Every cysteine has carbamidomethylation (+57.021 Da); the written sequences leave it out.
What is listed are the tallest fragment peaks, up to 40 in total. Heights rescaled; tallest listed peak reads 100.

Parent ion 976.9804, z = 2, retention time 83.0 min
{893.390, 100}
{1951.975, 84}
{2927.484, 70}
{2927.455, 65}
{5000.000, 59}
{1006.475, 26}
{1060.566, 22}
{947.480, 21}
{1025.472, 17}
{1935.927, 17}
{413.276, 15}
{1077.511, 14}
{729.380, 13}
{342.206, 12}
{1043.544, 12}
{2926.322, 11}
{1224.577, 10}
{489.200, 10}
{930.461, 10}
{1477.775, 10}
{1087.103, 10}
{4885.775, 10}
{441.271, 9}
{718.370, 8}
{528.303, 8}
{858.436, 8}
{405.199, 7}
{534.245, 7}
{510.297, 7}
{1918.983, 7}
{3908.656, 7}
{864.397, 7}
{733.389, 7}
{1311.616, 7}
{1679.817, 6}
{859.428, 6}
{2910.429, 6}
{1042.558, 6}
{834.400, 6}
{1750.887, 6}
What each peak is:
  342.206 b3
  405.199 y3
  413.276 a4
  441.271 b4
  489.200 int(PFDE)
  510.297 b5-H2O
  528.303 b5
  534.245 y4
  729.380 b7
  858.436 b8-H2O
  859.428 b8-NH3
  893.390 y7
  930.461 b9-NH3
  947.480 b9
  1006.475 y8
  1042.558 b10-H2O
  1043.544 b10-NH3
  1060.566 b10
  1077.511 y9
  1224.577 y10
  1311.616 y11
Interpretation: ILDVSNSFALPFDEEEK
Assignment confidence: 0.99
PTMs: none
Precursor mass error: +2.4 ppm
Backbone bonds with an ion: 10 of 16
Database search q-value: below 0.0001
Measured neutral mass: 1951.946 Da

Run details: organism=Adineta vaga. Sample conditions: material: whole animal soluble protein extract. The digesting enzyme was trypsin. What were the spectra measured on? timsTOF Pro.